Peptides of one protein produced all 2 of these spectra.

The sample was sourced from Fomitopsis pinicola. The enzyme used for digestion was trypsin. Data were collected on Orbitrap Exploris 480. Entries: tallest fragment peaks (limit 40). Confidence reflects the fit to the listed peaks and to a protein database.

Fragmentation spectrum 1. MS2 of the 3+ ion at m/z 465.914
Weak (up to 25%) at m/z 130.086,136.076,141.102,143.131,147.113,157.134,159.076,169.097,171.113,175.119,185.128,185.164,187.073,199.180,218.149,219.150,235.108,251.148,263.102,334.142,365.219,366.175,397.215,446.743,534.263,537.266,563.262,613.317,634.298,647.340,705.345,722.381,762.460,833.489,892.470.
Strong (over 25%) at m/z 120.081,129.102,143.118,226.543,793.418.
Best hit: AVADFVAGKGDFAK
Match confidence: near certain, 99%
Annotation: y1 at 147.11, y2 at 218.15, y3 at 365.22, y5 at 537.27, y7 at 722.38, y8 at 793.42, y8++ at 397.22, y9++ at 446.74, y12++ at 613.32, b2 at 171.11, y1-H2O at 129.10, y1-NH3 at 130.09, a2 at 143.12, DF-CO internal at 235.11, DF internal at 263.10, ADF internal at 334.14, immonium F at 120.08
Likely also present: IHDPALLAEQMR, charge 3, m/z 465.25; its peaks: y1 at 175.12, b2 at 251.15, b3 at 366.18, b5 at 534.26, y4 at 563.26, y5 at 634.30

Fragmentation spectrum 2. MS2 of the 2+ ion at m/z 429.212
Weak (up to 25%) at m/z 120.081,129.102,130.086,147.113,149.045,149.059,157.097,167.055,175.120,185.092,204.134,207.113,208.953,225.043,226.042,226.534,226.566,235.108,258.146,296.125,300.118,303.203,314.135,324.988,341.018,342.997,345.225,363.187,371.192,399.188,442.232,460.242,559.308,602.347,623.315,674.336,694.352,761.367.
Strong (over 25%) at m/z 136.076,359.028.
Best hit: YAYDGLR
Match confidence: near certain, 98%
Annotation: y1 at 175.12, y3 at 345.23, y5 at 623.32, y6 at 694.35, b2 at 235.11, a2 at 207.11, immonium Y at 136.08

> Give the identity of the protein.
NADH-ubiquinone oxidoreductase 78 kDa subunit, mitochondrial (FOMPIDRAFT_161048, S8F480, Fomitopsis schrenkii).

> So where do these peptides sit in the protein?
YAYDGLR (302-308), AVADFVAGKGDFAK (464-477).

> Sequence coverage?
Of 744 residues, they cover 21 (3%).